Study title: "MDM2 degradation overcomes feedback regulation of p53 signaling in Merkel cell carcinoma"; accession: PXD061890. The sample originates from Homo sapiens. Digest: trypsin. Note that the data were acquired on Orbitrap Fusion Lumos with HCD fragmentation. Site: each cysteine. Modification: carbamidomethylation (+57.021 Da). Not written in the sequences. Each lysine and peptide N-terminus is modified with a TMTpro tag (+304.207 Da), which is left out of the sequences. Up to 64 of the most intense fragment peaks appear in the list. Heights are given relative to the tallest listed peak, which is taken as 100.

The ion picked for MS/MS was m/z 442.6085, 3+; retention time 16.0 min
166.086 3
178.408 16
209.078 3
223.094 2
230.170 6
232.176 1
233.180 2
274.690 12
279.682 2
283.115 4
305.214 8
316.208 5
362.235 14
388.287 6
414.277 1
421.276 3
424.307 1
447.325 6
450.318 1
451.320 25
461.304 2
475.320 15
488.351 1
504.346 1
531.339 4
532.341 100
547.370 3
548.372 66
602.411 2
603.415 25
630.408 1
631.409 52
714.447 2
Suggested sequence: GLGVM[+15.9949]PK, 0.65 / GIGVM[+15.9949]PK, 0.35
These differ only by I and L, which have the same mass.
Precursor neutral mass: 1324.804 Da
Peak assignments, assuming the first:
166.086 3 ?
178.408 16 ?
209.078 3 ?
223.094 2 ?
230.170 6 ?
232.176 1 ?
233.180 2 ?
274.690 12 y2²⁺
279.682 2 ?
283.115 4 ?
305.214 8 whole tag
316.208 5 ?
362.235 14 b1
388.287 6 ?
414.277 1 ?
421.276 3 precursor-CH4SO³⁺
424.307 1 ?
447.325 6 a2
450.318 1 ?
451.320 25 y1
461.304 2 ?
475.320 15 b2
488.351 1 ?
504.346 1 a3
531.339 4 ?
532.341 100 b3
547.370 3 ?
548.372 66 y2
602.411 2 ?
603.415 25 a4
630.408 1 ?
631.409 52 b4
714.447 2 b5-CH4SO